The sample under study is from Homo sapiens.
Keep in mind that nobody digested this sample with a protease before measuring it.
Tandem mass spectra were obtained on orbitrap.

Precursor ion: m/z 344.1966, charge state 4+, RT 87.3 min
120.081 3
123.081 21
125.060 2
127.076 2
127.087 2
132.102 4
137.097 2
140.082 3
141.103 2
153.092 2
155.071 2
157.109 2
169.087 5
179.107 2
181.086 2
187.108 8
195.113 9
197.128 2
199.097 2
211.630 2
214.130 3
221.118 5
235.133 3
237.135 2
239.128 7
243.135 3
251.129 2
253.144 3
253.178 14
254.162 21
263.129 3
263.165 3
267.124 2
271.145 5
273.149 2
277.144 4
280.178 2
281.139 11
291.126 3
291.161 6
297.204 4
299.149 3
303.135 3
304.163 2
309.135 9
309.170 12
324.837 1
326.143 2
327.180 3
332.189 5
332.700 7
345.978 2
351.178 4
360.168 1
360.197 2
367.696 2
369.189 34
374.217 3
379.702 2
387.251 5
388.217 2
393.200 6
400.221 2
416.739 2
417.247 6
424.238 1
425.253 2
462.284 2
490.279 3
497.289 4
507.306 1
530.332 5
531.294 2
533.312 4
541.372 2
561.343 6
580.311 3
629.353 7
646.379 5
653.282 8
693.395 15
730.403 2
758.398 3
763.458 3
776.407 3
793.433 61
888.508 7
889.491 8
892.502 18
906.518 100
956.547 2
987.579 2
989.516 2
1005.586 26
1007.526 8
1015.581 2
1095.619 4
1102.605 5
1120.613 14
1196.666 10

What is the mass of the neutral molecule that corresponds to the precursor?
Neutral mass = 4 × (m/z − 1.00728) = 1372.757 Da.

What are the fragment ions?
132.102,y1
417.247,y3
530.332,y4
693.395,y5
425.253,y6(2+)
906.518,y7
1005.586,y8
1120.613,y9
254.162,b2
369.189,b3
243.135,y2-18
400.221,y3-17
416.739,y6-17(2+)
888.508,y7-18
889.491,y7-17
987.579,y8-18
1102.605,y9-18
237.135,b2-17
351.178,b3-18
332.189,b6-18(2+)
1095.619,b9-18
214.130,int GR
490.279,int GRYL

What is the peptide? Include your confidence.
RPDVGRYLREL, probability 99%

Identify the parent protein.
Conserved oligomeric Golgi complex subunit 8 (COG8, Q96MW5), residues 43 to 53.

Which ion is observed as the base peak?
What appears at m/z 906.518 is y7, namely the last 7 residues (GRYLREL), charge 1+.

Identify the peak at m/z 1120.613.
mz=1120.613; ion=y9; description=the last 9 residues (DVGRYLREL), charge 1+

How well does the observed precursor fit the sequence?
We calculate m/z 344.1967, so the error is -0.2 ppm.